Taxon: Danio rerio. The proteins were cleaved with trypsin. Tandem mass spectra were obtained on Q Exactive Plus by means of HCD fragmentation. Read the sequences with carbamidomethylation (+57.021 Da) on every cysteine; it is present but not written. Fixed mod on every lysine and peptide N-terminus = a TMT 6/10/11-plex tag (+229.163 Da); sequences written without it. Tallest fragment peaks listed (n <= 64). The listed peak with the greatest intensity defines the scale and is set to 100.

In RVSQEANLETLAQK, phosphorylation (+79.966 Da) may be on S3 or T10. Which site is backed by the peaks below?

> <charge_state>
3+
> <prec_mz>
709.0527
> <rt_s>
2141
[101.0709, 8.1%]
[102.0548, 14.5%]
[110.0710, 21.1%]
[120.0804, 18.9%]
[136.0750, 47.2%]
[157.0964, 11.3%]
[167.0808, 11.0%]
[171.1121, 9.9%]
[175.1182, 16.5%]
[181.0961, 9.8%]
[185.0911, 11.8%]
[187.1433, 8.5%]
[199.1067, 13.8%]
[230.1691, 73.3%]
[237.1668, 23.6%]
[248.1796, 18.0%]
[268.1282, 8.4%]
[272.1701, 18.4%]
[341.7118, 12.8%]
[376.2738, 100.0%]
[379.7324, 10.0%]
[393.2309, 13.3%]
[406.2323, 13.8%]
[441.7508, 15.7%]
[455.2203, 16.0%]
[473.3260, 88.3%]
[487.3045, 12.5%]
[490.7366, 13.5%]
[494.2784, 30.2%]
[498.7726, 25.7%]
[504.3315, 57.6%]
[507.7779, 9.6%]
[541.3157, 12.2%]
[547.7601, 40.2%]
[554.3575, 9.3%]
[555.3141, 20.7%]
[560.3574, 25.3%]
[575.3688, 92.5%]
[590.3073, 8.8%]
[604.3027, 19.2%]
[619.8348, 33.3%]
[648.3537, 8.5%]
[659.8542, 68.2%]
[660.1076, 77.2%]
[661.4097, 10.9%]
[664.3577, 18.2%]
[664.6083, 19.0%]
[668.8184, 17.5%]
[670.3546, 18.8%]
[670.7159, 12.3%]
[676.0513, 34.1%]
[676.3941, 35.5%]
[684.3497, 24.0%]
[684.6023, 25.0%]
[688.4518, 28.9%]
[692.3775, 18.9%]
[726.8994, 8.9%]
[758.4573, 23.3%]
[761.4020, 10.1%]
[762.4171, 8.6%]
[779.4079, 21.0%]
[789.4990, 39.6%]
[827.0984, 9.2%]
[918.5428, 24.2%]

There is a fit between b7^2 at 547.7601, y5 at 789.4990 and y6 at 918.5428 and S3, and none between b7^2 at 547.7601, y5 at 789.4990 and y6 at 918.5428 and T10. Site = S3; peptide = RVS(ph)QEANLETLAQK.

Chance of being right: 0.99
Peak labels: 101.07 [imm. Q], 102.05 [imm. E], 230.17 [whole tag], 341.71 [b4-H3PO4^2], 376.27 [y1], 406.23 [b5-H3PO4^2], 441.75 [b6-H3PO4^2], 455.22 [b5^2], 487.30 [y2-NH3], 490.74 [b6^2], 498.77 [b7-H3PO4^2], 504.33 [y2], 547.76 [b7^2], 554.36 [b3-H3PO4], 555.31 [b8-H3PO4^2], 575.37 [y3], 604.30 [b8^2], 619.83 [b9-H3PO4^2], 668.82 [b9^2], 670.35 [b10-H3PO4^2], 676.39 [precursor-H3PO4^3], 688.45 [y4], 726.90 [b11-H3PO4^2], 762.42 [b12-H3PO4^2], 789.50 [y5], 918.54 [y6]